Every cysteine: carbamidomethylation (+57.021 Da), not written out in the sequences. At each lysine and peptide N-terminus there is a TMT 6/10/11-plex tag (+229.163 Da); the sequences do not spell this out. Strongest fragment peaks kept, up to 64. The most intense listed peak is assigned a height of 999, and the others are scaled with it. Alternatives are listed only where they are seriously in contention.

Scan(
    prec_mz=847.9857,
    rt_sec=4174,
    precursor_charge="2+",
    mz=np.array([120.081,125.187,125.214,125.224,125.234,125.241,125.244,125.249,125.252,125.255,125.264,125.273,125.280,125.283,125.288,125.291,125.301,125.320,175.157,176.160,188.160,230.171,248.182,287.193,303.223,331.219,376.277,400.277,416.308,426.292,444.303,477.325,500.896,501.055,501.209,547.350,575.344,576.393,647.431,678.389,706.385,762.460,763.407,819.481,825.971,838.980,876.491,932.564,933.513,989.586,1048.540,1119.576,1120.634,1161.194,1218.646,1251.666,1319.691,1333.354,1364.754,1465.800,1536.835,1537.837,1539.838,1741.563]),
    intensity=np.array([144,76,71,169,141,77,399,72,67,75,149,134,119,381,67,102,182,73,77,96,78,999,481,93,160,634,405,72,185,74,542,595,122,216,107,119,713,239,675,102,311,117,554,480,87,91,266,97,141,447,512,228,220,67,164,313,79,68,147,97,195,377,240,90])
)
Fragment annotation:
  376.277 y1 +K
  477.325 y2 +T
  576.393 y3 +V
  647.431 y4 +A
  762.460 y5 +D
  819.481 y6 +G
  932.564 y7 +I
  989.586 y8 +G
  1120.634 y9 +M
  1251.666 y10 +M
  1364.754 y11 +I
  331.219 b1 +T
  444.303 b2 +I
  575.344 b3 +M
  706.385 b4 +M
  763.407 b5 +G
  876.491 b6 +I
  933.513 b7 +G
  1048.540 b8 +D
  1119.576 b9 +A
  1218.646 b10 +V
  1319.691 b11 +T
  426.292 b2-18
  303.223 a1
  416.308 a2
  547.350 a3
  678.389 a4
  838.980 prec-18^2+
  230.171 cleaved tag
What it could be: {"TIMMGIGDAVTK": 0.99}
Modifications: only the fixed ones
Molecular formula: C68[13C]8H133N15[15N]2O21S2
Error: +3.3 ppm
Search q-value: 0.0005
Source protein: Hemoglobin subunit alpha-1 (hba1, P84609)
Location: 63-74
Taxon: Gadus morhua
Observed mass: 1693.957 Da

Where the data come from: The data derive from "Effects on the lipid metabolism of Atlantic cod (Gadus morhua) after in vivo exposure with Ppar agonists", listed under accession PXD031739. This sample is of Gadus morhua origin. Juvenile male Atlantic cod were injected with the Ppar agonists WY-14,643 or GW501516 at low and high dose, or with solvent control. Liver proteomics with TMT 10-plex labelling was used to study effects on lipid metabolism. Sample details: material: liver. The peptides result from digestion with trypsin. Acquired on Q Exactive with HCD.